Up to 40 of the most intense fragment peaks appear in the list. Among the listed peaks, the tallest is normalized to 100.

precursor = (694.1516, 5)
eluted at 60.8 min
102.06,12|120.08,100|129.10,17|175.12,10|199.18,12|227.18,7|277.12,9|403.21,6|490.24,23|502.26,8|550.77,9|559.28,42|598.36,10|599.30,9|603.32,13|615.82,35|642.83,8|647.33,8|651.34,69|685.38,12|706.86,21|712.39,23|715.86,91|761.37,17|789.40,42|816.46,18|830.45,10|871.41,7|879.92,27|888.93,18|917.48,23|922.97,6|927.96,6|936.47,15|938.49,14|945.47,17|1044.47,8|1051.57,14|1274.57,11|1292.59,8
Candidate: EGFLKGEDGEMVKLENLFEALNNKNC(cam)QALR 90%
PTMs: carbamidomethylation on C26
Chemical formula: C149H240N42O49S2
Calculated mass: 3465.7021 Da
Share of listed intensity explained: 69%
Protein: Caspase-14 (CASP14, P31944)
Organism: Homo sapiens
Precursor neutral mass: 3465.722 Da
Labelled peaks:
  102.06 a1
  120.08 imm. F
  175.12 y1
  277.12 int. FE
  502.26 y8²⁺
  550.77 y9-NH3²⁺
  559.28 y9²⁺
  615.82 y10²⁺
  642.83 y11-NH3²⁺
  647.33 y5
  651.34 y11²⁺
  706.86 y12-H2O²⁺
  715.86 y12²⁺
  789.40 y13²⁺
  879.92 b16-H2O²⁺
  888.93 b16²⁺
  936.47 b17-H2O²⁺
  945.47 b17²⁺
  1044.47 b10-H2O
  1274.57 b12-H2O
  1292.59 b12
Likely co-fragmented peptide: IIEENIPELLSLNLSNNR (3+, m/z 694.38): b2 227.18, y3 403.21, y4 490.24, b5 599.30, y5 603.32, b6 712.39, y7 830.45, y8 917.48, b8 938.49, b9 1051.57

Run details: Taxon: Homo sapiens. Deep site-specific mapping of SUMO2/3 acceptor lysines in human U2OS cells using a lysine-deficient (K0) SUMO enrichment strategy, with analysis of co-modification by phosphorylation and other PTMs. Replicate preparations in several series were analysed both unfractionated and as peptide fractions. Sample conditions: strain: U2OS; material: cells; method: Q Exactive HF; fraction: F5. enzyme=trypsin. Frag. method: HCD.